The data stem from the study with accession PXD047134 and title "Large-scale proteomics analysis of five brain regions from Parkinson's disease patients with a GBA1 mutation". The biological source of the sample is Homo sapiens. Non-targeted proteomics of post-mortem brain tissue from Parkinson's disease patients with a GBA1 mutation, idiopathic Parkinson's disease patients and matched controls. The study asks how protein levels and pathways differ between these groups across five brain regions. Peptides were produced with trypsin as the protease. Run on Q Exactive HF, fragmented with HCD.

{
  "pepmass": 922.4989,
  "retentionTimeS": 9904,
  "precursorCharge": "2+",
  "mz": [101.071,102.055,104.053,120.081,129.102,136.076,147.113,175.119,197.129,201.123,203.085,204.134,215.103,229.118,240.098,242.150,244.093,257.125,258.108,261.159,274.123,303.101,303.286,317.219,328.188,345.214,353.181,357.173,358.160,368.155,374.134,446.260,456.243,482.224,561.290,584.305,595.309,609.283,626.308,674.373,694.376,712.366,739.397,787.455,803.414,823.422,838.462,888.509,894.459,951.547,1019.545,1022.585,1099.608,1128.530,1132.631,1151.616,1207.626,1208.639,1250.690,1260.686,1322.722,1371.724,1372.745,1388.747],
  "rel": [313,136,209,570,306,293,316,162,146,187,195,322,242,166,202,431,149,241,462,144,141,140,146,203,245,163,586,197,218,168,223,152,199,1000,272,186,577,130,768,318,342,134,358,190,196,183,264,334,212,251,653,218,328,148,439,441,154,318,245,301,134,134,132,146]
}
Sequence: VDLQQQIMTIIDELGK (99%)
Formula: C80H138N20O27S | Monoisotopic mass: 1842.9761 Da | Bonds covered: 14 of 15 | Protein match: Alpha-tubulin N-acetyltransferase 1 (ATAT1, Q5SQI0) | Taxon: Homo sapiens | Order not shown by the fragments: V1-D2
Peak annotations: 147.11 [y1], 204.13 [y2], 317.22 [y3], 446.26 [y4], 561.29 [y5], 674.37 [y6], 787.46 [y7], 888.51 [y8], 1019.55 [y9], 1132.63 [y10], 1260.69 [y11], 1388.75 [y12], 215.10 [b2], 328.19 [b3], 456.24 [b4], 584.31 [b5], 712.37 [b6], 129.10 [y1-18], 1371.72 [y12-17], 358.16 [int IDE], 101.07 [imm Q], 102.06 [imm E], 104.05 [imm M]